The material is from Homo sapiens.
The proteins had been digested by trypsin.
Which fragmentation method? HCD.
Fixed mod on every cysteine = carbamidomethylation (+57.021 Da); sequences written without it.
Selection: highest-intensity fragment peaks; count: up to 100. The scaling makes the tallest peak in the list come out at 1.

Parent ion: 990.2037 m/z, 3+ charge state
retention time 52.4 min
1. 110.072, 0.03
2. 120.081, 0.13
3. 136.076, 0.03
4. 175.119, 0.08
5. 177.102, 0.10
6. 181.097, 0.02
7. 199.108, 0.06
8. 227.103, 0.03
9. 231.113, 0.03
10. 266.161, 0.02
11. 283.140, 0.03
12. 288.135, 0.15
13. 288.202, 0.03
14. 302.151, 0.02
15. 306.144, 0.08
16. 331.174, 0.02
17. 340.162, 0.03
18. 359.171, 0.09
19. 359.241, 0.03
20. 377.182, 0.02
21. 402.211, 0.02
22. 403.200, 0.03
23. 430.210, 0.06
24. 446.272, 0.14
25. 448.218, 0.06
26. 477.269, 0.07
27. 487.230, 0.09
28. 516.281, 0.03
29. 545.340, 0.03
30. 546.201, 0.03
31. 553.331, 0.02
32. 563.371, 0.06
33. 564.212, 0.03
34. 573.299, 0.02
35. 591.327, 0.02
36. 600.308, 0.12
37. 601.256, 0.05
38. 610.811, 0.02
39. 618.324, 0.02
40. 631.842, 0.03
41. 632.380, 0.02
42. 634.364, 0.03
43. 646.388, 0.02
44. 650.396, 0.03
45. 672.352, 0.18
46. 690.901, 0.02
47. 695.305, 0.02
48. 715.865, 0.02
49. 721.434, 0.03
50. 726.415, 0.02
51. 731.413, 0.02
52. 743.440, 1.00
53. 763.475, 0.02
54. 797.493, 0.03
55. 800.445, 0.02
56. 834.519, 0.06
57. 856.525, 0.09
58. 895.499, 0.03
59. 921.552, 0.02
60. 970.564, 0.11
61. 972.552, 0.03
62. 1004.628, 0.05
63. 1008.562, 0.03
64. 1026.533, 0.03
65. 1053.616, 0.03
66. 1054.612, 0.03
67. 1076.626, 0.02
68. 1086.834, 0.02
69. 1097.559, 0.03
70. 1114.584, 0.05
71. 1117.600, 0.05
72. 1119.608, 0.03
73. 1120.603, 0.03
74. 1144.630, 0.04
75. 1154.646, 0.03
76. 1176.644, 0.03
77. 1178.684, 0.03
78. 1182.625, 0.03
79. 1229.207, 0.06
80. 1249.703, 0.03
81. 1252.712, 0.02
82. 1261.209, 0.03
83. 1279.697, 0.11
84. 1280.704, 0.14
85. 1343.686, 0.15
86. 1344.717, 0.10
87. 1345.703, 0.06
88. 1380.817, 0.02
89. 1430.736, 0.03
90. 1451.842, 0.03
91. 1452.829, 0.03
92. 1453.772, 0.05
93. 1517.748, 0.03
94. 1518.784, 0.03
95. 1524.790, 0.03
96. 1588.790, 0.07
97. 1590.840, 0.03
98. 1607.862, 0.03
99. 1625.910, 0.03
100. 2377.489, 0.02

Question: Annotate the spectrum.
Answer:
175.119  y1+
288.202  y2+
359.241  y3+
446.272  y4+
545.340  y5+
646.388  y6+
743.440  y7+
856.525  y8+
970.564  y9+
1117.600  y10+
1343.686  y12+
672.352  y12++
1430.736  y13+
715.865  y13++
1517.748  y14+
1588.790  y15+
1119.608  y21++
1261.209  y24++
306.144  b3+
377.182  b4+
448.218  b5+
618.324  b7+
731.413  b8+
1026.533  b11+
1154.646  b12+
634.364  b13++
1380.817  b14+
690.901  b14++
1451.842  b15+
726.415  b15++
1625.910  b17+
477.269  y9-NH3++
1279.697  y12-CH4SO+
1453.772  y14-CH4SO+
288.135  b3-H2O+
359.171  b4-H2O+
430.210  b5-H2O+
487.230  b6-H2O+
600.308  b7-H2O+
800.445  b9-H2O+
1249.703  b13-H2O+
1607.862  b17-H2O+
177.102  a2+
181.097  internal-PT-H2O
199.108  internal-PT
227.103  internal-PE
266.161  internal-HK
110.072  immonium H
120.081  immonium F
1280.704  y12-CH4SO+ M+1

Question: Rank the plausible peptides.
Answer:
- GFTAAGILSAHKIIASSPEM[Oxidation]NLPTVSALR: 99%

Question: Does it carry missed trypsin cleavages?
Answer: Number missed: 1, directly after K12.